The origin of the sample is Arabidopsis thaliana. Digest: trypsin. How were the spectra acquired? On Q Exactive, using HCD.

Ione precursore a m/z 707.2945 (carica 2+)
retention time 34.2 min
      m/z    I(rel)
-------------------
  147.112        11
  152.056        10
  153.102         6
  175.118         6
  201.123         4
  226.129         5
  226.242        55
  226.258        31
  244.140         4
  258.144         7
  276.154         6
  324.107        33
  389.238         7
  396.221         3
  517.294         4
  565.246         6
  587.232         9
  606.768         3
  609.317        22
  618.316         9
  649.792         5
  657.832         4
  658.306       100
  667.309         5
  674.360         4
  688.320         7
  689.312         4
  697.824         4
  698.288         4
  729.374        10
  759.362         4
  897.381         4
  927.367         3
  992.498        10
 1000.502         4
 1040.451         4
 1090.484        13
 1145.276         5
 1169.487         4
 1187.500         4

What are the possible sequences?
RS[Phospho]PPS[Phospho]PDQIEK
Reliability: 0.98

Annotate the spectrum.
658.306 is parent-98^2+, 324.107 is b2, 1090.484 is y9, 147.112 is y1, 729.374 is y6, 992.498 is y9-98, 587.232 is b5-98, 258.144 is y2-18, 389.238 is y3, 276.154 is y2, 226.129 is b2-98, 1169.487 is b10-98, 1040.451 is b9-98, 698.288 is parent-18^2+, 517.294 is y4, 927.367 is b8-98

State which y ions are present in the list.
y1, y2, y3, y4, y6 and y9.

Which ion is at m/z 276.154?
The ion at m/z 276.154 is y2, corresponding to the last 2 residues (EK), charge 1+.

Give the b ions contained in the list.
b2.

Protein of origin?
Serine/Threonine-kinase, putative (DUF1639) (At4g20300, Q8L603), residues 210 to 220; number of other genes with the same peptide: 6.